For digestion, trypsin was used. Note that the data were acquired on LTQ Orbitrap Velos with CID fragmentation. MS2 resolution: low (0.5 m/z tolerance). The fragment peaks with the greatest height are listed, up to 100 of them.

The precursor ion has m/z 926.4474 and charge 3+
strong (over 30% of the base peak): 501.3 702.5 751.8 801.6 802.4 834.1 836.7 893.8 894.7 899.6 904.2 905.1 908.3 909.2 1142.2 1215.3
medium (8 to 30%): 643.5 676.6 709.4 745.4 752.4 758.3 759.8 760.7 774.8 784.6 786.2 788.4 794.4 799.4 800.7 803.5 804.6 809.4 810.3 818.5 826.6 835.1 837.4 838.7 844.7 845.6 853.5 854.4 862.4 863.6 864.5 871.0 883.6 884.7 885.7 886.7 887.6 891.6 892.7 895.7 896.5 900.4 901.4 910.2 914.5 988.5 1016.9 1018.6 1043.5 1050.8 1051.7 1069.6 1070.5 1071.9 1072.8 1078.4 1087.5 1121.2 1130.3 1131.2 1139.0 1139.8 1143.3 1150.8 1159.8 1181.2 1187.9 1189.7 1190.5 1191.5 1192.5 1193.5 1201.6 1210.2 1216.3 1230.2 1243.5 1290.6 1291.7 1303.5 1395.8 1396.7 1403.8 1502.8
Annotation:
501.3  y4+
745.4  y6+
802.4  y7+
1018.6  y9+
836.7  y16++
1290.6  b13+
1403.8  b14+
702.5  b14++
1502.8  b15+
751.8  b15++
1187.9  b24++
1087.5  y21++ or y10-H2O+
1291.7  b13+ 13C
Sequence: NM[+15.9949]ITGAAQMDGAILVVASTDGPM[+15.9949]PQTR
Confidence: 70%
Other possibilities: NMITGAAQM[+15.9949]DGAILVVASTDGPM[+15.9949]PQTR, probability 30%
The site of the modification is ambiguous.